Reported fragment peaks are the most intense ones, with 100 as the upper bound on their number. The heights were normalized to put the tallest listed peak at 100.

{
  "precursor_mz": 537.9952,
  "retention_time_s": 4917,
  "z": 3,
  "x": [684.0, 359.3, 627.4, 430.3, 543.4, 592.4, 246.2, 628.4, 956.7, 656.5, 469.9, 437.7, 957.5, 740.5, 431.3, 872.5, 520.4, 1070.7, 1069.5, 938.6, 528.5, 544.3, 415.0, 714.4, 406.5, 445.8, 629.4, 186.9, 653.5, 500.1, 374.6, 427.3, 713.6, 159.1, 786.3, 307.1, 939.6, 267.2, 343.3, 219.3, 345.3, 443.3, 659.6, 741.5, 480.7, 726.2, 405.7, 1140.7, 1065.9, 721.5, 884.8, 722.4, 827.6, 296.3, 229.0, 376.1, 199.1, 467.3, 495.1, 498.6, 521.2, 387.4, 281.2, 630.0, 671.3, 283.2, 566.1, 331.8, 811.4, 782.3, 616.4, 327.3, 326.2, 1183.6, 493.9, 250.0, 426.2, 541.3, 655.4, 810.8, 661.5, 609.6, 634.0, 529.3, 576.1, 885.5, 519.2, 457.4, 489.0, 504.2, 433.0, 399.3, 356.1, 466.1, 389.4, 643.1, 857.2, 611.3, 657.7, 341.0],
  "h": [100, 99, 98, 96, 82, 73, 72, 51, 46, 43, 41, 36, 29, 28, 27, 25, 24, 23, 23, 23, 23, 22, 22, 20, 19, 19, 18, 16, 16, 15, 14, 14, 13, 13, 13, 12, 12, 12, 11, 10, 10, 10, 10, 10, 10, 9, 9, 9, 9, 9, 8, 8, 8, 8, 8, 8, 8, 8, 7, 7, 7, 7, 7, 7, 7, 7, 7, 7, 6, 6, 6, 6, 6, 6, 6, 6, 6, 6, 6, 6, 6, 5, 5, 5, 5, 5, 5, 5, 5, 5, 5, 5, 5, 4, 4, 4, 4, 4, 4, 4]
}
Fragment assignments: a2 = 159.1, y2 = 246.2, y3 = 359.3, y4 = 430.3, y4 iso1 = 431.3, b9-H2O^2 = 469.9, y5 = 543.4, y5 iso1 = 544.3, b6 or b12^2 = 627.4, y6 = 656.5, b13^2 = 684.0, y13^2 = 713.6, b7 = 740.5, b7 iso1 = 741.5, b8 = 827.6, y8 = 872.5, b9 = 956.7, b9 iso1 = 957.5, b10 = 1069.5
Likeliest peptide: SVVELVISEIIALAR, 99%
PTMs: none
Molecular formula: C73H130N18O22
Theoretical neutral mass: 1610.9607 Da
Bonds covered: 8 of 14
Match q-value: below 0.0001
Protein match: D-3-phosphoglycerate dehydrogenase (H641_02103, U1FE84)
Position in protein: 101-115
Taxon: Cutibacterium granulosum
Neutral mass: 1610.964 Da
Order taken from the database: S1-V2, V3-I7, A14-R15

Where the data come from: Origin (species): Cutibacterium granulosum DSM 20700. Peptides were produced with trypsin as the protease. Measured on Orbitrap Fusion Lumos (CID). The fragment scans are low resolution (about ±0.5 m/z).